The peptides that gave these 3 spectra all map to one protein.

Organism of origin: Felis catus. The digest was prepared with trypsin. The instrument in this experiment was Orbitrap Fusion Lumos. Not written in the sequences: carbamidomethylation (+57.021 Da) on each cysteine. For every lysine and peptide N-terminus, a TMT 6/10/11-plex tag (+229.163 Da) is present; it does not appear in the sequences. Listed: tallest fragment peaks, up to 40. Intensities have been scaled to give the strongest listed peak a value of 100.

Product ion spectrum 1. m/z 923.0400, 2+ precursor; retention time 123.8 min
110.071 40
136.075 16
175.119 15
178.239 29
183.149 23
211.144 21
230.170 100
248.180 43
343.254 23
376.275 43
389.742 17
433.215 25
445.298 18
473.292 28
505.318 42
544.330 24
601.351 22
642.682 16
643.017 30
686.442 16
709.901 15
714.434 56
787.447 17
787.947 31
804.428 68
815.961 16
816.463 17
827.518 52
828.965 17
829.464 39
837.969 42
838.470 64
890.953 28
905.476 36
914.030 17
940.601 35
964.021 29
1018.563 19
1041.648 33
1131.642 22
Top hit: SGVAGLLLTPSDEK
Match confidence: 0.99
Competing matches: none found
Matched peaks: intact tag at 230.170 | y5 at 804.428 | b6 at 714.434 | b7 at 827.518 | y1 at 376.275 | y2 at 505.318 | y6 at 905.476 | b8 at 940.601 | b9 at 1041.648 | b3 at 473.292 | b4 at 544.330 | y8 at 1131.642 | b5 at 601.351 | y7 at 1018.563 | a3 at 445.298 | precursor-H2O^2 at 914.030 | a6 at 686.442

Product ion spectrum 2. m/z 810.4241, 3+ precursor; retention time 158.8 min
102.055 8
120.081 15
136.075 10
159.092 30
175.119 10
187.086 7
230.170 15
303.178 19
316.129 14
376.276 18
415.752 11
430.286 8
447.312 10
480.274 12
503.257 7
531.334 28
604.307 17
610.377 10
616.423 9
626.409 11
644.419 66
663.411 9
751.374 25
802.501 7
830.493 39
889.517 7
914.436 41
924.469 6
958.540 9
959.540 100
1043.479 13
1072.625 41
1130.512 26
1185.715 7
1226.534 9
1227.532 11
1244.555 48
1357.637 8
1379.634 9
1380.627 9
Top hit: TVTIWELINSEYFTAEQR
Match confidence: 0.99
Competing matches: none found
Matched peaks: b6 at 959.540 | b4 at 644.419 | y10 at 1244.555 | b7 at 1072.625 | y7 at 914.436 | b5 at 830.493 | immonium W at 159.092 | b3 at 531.334 | y9 at 1130.512 | y6 at 751.374 | y2 at 303.178 | y5 at 604.307 | intact tag at 230.170 | immonium F at 120.081 | int(WE) at 316.129 | y8 at 1043.479 | y10-NH3 at 1227.532 | b4-H2O at 626.409 | immonium Y at 136.075 | y1 at 175.119 | y10-H2O at 1226.534 | a4 at 616.423 | y11 at 1357.637 | b2 at 430.286 | immonium E at 102.055 | y4 at 503.257 | b8 at 1185.715 | a5 at 802.501

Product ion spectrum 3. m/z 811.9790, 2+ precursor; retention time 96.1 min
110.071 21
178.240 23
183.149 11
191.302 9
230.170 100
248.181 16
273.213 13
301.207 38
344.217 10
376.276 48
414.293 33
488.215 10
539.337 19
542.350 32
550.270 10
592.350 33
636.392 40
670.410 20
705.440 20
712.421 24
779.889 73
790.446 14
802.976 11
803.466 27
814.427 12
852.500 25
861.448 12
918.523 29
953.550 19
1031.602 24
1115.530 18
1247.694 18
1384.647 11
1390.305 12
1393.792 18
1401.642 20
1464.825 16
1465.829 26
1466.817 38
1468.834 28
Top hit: ALQQTFLSEK
Match confidence: 0.99
Competing matches: none found
Matched peaks: intact tag at 230.170 | y1 at 376.276 | b1 at 301.207 | y3 at 592.350 | b2 at 414.293 | b3 at 542.350 | b6 at 918.523 | precursor-NH3^2 at 803.466 | y5 at 852.500 | b7 at 1031.602 | y4 at 705.440 | b4 at 670.410 | y6 at 953.550 | b9 at 1247.694 | a1 at 273.213 | precursor-H2O^2 at 802.976

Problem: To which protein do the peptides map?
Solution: Plectin (PYGM, A0ABI7VTX6).